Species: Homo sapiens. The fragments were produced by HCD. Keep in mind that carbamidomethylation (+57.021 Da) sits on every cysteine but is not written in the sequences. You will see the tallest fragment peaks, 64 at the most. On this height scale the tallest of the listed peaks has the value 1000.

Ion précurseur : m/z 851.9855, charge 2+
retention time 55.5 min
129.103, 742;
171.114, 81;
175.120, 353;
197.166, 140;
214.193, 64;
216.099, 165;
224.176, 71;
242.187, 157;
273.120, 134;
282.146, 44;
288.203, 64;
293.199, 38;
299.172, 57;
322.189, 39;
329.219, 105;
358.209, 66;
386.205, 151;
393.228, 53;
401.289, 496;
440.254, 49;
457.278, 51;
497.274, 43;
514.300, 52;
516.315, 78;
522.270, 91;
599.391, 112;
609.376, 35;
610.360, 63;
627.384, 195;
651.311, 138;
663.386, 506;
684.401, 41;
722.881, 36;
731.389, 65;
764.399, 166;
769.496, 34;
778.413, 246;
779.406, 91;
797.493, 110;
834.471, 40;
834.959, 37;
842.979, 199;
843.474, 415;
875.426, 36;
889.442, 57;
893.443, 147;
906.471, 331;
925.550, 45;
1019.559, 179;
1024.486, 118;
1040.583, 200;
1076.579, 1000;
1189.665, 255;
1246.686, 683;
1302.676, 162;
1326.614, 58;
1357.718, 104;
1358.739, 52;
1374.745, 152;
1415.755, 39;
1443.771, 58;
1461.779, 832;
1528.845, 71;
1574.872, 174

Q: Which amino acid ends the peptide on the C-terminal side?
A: Arginine [R].

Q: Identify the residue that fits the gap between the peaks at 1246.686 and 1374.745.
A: The step is 128.059; glutamine (Q) has residue mass 128.059 and matches it.

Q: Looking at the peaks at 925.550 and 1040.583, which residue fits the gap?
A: Taking the difference yields 115.033, in agreement with aspartate (D), residue mass 115.027.

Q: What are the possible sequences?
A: KISQGLGLQDFDLIR [99%]

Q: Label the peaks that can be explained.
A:
int GL 171.114
y1 175.120
a2 214.193
int SQ 216.099
b2-H2O 224.176
b2 242.187
int SQG 273.120
y2 288.203
int QGL 299.172
b3 329.219
int ISQG 386.205
y3 401.289
b4-NH3 440.254
b4 457.278
b5-NH3 497.274
b5 514.300
y4 516.315
a6 599.391
b6-H2O 609.376
b6-NH3 610.360
b6 627.384
y5 663.386
b7 684.401
y13-NH3^2 722.881
y13^2 731.389
a8 769.496
y6 778.413
b8 797.493
precursor-H2O^2 842.979
precursor-NH3^2 843.474
y7-NH3 889.442
y7 906.471
b9 925.550
y8 1019.559
b10 1040.583
y9 1076.579
y10 1189.665
y11 1246.686
b12 1302.676
y12-NH3 1357.718
y12 1374.745
b13 1415.755
y13-H2O 1443.771
y13 1461.779
b14 1528.845
y14 1574.872

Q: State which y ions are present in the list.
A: y1, y2, y3, y4, y5, y6, y7, y8, y9, y10, y11, y12, y13 and y14.

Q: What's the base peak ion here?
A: The ion at m/z 1076.579 is y9, corresponding to the last 9 residues (GLQDFDLIR), charge 1+.